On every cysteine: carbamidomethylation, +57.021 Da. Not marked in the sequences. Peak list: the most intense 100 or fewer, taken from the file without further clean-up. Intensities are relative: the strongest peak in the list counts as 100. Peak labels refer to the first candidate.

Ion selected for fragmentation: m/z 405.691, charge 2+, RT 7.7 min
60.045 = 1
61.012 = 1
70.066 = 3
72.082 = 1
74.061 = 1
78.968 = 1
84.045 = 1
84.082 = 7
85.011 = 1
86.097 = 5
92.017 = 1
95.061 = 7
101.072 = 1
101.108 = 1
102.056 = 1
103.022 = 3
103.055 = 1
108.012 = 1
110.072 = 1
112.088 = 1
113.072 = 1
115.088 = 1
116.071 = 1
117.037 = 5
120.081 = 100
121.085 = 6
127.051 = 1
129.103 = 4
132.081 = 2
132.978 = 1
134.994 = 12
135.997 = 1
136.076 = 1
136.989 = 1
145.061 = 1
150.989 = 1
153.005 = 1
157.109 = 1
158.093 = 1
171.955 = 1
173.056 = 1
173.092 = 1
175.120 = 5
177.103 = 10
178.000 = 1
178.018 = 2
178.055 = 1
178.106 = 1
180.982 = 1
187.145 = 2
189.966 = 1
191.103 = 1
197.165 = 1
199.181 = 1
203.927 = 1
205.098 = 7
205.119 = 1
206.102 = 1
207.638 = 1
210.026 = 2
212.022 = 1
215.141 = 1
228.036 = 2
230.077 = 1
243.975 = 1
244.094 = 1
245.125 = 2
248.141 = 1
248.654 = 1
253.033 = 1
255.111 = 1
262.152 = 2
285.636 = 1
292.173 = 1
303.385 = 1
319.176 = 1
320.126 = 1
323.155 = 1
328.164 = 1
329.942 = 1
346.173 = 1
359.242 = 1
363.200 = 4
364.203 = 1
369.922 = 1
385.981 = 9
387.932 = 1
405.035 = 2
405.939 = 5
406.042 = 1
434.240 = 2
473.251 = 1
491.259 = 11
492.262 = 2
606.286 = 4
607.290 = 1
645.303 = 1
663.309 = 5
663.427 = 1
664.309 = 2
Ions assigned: 175.120 is y1 +R, 262.152 is y2 +S, 363.200 is y3 +T, 434.240 is y4 +A, 491.259 is y5 +G, 606.286 is y6 +D, 663.309 is y7 +G, 205.098 is b2 +FG, 320.126 is b3 +D, 157.109 is y1-H2O, 158.093 is y1-NH3, 245.125 is y2-NH3, 346.173 is y3-NH3, 473.251 is y5-H2O, 645.303 is y7-H2O, 323.155 is y7-H2O++, 177.103 is a2, 145.061 is internal GD-CO, 173.056 is internal GD, 173.092 is internal AT, 230.077 is internal GDG, 244.094 is internal DGA, 60.045 is immonium S, 74.061 is immonium T, 112.088 is immonium R-NH3, 120.081 is immonium F, 121.085 is immonium F isotope, 206.102 is b2 isotope, 364.203 is y3 isotope, 492.262 is y5 isotope, 607.290 is y6 isotope, 664.309 is y7 isotope
Possible identities:
1. FGDGATSR (very high, 99%)
Mods: none
Theoretical neutral mass: 809.3668 Da
Intensity explained: 62%
Cleavage: one end was not made by the enzyme

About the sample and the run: Digestion enzyme: trypsin. The instrument in this experiment was Q Exactive HF; ions were fragmented by HCD.